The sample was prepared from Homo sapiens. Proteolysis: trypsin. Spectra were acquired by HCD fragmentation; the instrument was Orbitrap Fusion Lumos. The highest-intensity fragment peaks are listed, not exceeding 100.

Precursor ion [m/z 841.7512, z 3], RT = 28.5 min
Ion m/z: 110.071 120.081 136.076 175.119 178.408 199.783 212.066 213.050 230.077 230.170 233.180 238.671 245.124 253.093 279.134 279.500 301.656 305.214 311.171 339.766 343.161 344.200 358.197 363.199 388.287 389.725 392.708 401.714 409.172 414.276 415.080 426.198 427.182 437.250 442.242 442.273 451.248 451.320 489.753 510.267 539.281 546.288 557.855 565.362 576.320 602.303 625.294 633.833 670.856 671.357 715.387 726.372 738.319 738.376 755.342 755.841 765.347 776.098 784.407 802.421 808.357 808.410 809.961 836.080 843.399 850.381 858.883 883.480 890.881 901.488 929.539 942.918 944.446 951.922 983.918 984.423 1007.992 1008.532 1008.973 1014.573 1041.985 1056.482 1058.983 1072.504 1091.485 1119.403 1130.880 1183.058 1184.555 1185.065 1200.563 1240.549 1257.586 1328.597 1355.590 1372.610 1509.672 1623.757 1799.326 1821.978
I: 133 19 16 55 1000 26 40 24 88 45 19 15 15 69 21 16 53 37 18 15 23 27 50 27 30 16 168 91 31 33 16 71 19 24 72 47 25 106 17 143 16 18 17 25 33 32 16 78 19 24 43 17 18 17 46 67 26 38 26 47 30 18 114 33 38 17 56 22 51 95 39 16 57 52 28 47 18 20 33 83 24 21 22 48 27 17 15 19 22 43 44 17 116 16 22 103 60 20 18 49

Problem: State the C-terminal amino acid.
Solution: That is arginine (R).

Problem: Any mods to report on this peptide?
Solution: The answer is yes: a TMTpro tag on the N-terminus and carbamidomethylation on C2.

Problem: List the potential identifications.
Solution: [+304.2071]-HC[+57.0215]ISVIHDGQQTAFDFTSR
Posterior probability: 0.99

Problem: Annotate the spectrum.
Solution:
392.708 b4-18^2
510.267 y4
110.071 Imm-H
1257.586 y11
1372.610 y12
901.488 b5
401.714 b4^2
1014.573 b6
633.833 b8^2
442.242 b5-18^2
253.093 HD internal
755.841 y13^2 isotope
1509.672 y13
944.446 y8
175.119 y1
301.656 b2^2
358.197 b3^2
1072.504 y9
442.273 b1
802.421 b4
755.342 y13^2
1200.563 y10
715.387 b3
843.399 y7
305.214 intact tag
576.320 b7^2
414.276 a1
836.080 precursor-17^3
602.303 b2
363.199 y3
784.407 b4-18
451.248 b5^2
437.250 SVIH internal
1355.590 y12-17
883.480 b5-18
120.081 Imm-F
1240.549 y11-17
726.372 b10^2
625.294 y5
245.124 y2-17

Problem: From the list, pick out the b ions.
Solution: b1, b2, b3, b4, b5, b6, b7, b8 and b10.